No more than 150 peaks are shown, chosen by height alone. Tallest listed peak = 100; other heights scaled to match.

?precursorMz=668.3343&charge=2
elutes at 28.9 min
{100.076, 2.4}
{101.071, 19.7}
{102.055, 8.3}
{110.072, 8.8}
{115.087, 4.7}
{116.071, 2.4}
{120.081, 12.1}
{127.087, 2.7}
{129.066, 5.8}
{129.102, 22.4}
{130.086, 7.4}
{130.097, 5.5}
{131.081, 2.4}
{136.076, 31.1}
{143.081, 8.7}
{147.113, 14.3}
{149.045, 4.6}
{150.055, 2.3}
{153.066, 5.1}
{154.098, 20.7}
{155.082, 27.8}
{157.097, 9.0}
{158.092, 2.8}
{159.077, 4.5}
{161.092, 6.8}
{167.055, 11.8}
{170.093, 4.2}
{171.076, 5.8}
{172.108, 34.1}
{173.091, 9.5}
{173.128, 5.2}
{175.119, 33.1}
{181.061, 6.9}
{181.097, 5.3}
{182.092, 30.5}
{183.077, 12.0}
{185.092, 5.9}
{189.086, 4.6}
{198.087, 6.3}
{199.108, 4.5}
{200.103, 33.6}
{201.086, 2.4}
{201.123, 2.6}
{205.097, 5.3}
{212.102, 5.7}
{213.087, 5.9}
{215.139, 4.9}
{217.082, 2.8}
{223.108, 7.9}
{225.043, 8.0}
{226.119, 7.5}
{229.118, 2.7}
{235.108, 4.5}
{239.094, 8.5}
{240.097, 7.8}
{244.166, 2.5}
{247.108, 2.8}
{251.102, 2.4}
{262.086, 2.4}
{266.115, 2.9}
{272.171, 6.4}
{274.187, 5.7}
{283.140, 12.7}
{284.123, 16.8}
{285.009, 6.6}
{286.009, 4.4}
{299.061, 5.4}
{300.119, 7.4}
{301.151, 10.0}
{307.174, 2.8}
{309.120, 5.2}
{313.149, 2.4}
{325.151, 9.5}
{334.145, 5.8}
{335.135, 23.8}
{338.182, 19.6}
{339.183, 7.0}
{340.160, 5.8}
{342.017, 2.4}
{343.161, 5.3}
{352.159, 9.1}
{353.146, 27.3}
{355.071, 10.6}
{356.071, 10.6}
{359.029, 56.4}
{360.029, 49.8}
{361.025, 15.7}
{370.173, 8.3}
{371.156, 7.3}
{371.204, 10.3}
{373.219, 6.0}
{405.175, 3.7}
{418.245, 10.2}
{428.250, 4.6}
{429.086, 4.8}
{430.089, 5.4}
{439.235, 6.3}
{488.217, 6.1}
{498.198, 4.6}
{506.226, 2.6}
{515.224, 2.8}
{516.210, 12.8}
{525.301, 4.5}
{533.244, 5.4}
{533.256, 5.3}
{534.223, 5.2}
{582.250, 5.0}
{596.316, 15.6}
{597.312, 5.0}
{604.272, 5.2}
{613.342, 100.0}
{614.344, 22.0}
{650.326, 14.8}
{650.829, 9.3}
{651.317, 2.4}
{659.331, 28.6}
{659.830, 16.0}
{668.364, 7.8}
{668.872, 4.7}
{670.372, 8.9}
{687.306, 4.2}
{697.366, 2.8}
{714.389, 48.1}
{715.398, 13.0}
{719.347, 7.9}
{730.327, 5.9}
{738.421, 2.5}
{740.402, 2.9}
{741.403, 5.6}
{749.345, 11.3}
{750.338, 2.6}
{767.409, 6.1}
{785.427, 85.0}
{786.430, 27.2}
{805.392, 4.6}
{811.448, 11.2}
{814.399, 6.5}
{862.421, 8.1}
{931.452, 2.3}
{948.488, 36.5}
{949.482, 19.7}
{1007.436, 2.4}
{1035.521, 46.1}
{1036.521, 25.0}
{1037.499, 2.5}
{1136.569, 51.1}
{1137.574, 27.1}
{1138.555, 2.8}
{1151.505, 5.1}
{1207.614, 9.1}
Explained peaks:
a1 101.07
immonium Y 136.08
internal-AT-H2O 155.08
y1-NH3 158.09
internal-TS-CO 161.09
internal-TS-H2O 171.08
a2 172.11
internal-AT 173.09
y1 175.12
internal-TP-H2O 181.10
b2-H2O 182.09
b2-NH3 183.08
internal-TS 189.09
internal-TP 199.11
b2 200.10
internal-SY-CO 223.11
internal-PQ 226.12
internal-YA 235.11
internal-SY 251.10
y2 274.19
b3-H2O 283.14
b3-NH3 284.12
b3 301.15
internal-PQN 340.16
b4-H2O 370.17
b4-NH3 371.16
y3-NH3 371.20
b5-NH3 534.22
y5-NH3 596.32
b6-H2O 604.27
y5 613.34
y5 M+1 614.34
precursor-H2O^2+ 659.33
precursor-H2O^2+ M+1 659.83
y6-NH3 697.37
y6 714.39
y6 M+1 715.40
y7-H2O 767.41
y7 785.43
y7 M+1 786.43
y8 948.49
y9 1035.52
y9 M+1 1036.52
y10 1136.57
y10 M+1 1137.57
y11 1207.61
Interpretation: QATSYATPQNVR
Probability: 99%
Calculated mass: 1334.6579 Da
Mass error: -2.9 ppm
Intensity explained: 54%
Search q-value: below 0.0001
Protein: Mitochondrial ribonuclease P protein 1 homolog (rswl, Q7JUX9)
Taxon: Drosophila melanogaster
Observed mass: 1334.654 Da
Residues whose order the peaks leave open: P8-N10

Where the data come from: The sample under study is from Drosophila melanogaster. Digest: trypsin. The instrument was Q Exactive, and the fragmentation method was HCD.